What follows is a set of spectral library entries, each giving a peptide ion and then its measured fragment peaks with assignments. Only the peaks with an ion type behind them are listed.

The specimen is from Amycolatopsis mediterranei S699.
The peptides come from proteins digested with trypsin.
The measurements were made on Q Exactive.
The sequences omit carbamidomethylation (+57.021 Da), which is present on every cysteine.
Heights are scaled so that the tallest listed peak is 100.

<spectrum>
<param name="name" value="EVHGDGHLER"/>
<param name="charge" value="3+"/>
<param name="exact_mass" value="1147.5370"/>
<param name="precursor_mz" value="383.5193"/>
<peakList>
  <Peak peak_mz="84.045" intensity="28" assignment="imm. E-H2O"/>
  <Peak peak_mz="86.097" intensity="15" assignment="imm. L/I"/>
  <Peak peak_mz="102.055" intensity="11" assignment="a1"/>
  <Peak peak_mz="110.072" intensity="100" assignment="imm. H"/>
  <Peak peak_mz="112.087" intensity="11" assignment="imm. R-NH3"/>
  <Peak peak_mz="175.119" intensity="45" assignment="y1"/>
  <Peak peak_mz="201.123" intensity="16" assignment="a2"/>
  <Peak peak_mz="277.654" intensity="9" assignment="y4++"/>
  <Peak peak_mz="304.161" intensity="14" assignment="y2"/>
  <Peak peak_mz="306.166" intensity="5" assignment="y5++"/>
  <Peak peak_mz="307.482" intensity="13" assignment="y8+++"/>
  <Peak peak_mz="310.113" intensity="5" assignment="HGD internal"/>
  <Peak peak_mz="348.165" intensity="4" assignment="b3-H2O"/>
  <Peak peak_mz="377.849" intensity="4" assignment="precursor-NH3+++"/>
  <Peak peak_mz="392.189" intensity="10" assignment="y7++"/>
  <Peak peak_mz="417.245" intensity="33" assignment="y3"/>
  <Peak peak_mz="460.719" intensity="5" assignment="y8++"/>
  <Peak peak_mz="611.322" intensity="10" assignment="y5"/>
  <Peak peak_mz="783.370" intensity="5" assignment="y7"/>
</peakList>
</spectrum>
Conf.: 0.99

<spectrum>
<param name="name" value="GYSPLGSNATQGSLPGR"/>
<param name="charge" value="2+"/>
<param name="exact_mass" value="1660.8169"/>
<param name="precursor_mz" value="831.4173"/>
<peakList>
  <Peak peak_mz="136.075" intensity="4" assignment="imm. Y"/>
  <Peak peak_mz="175.119" intensity="6" assignment="y1"/>
  <Peak peak_mz="183.149" intensity="24" assignment="PL-CO internal"/>
  <Peak peak_mz="185.092" intensity="10" assignment="SP internal"/>
  <Peak peak_mz="193.097" intensity="23" assignment="a2"/>
  <Peak peak_mz="211.144" intensity="11" assignment="PL internal"/>
  <Peak peak_mz="221.093" intensity="22" assignment="b2"/>
  <Peak peak_mz="268.165" intensity="10" assignment="PLG internal"/>
  <Peak peak_mz="308.124" intensity="14" assignment="b3"/>
  <Peak peak_mz="312.166" intensity="3" assignment="y3-NH3"/>
  <Peak peak_mz="329.192" intensity="100" assignment="y3"/>
  <Peak peak_mz="355.198" intensity="3" assignment="SPLG internal"/>
  <Peak peak_mz="442.278" intensity="5" assignment="y4"/>
  <Peak peak_mz="540.274" intensity="4" assignment="PLGSNA internal"/>
  <Peak peak_mz="586.329" intensity="27" assignment="y6"/>
  <Peak peak_mz="669.348" intensity="13" assignment="y14-NH3++"/>
  <Peak peak_mz="669.849" intensity="13" assignment="y14-NH3++ iso1"/>
  <Peak peak_mz="677.854" intensity="22" assignment="y14++"/>
  <Peak peak_mz="712.868" intensity="6" assignment="y15-NH3++"/>
  <Peak peak_mz="714.385" intensity="15" assignment="y7"/>
  <Peak peak_mz="815.434" intensity="26" assignment="y8"/>
  <Peak peak_mz="886.465" intensity="15" assignment="y9"/>
  <Peak peak_mz="1000.513" intensity="15" assignment="y10"/>
  <Peak peak_mz="1087.535" intensity="15" assignment="y11"/>
  <Peak peak_mz="1127.556" intensity="4" assignment="y12-NH3"/>
  <Peak peak_mz="1144.577" intensity="35" assignment="y12"/>
  <Peak peak_mz="1257.661" intensity="4" assignment="y13"/>
  <Peak peak_mz="1354.685" intensity="6" assignment="y14"/>
</peakList>
</spectrum>
Conf.: 0.99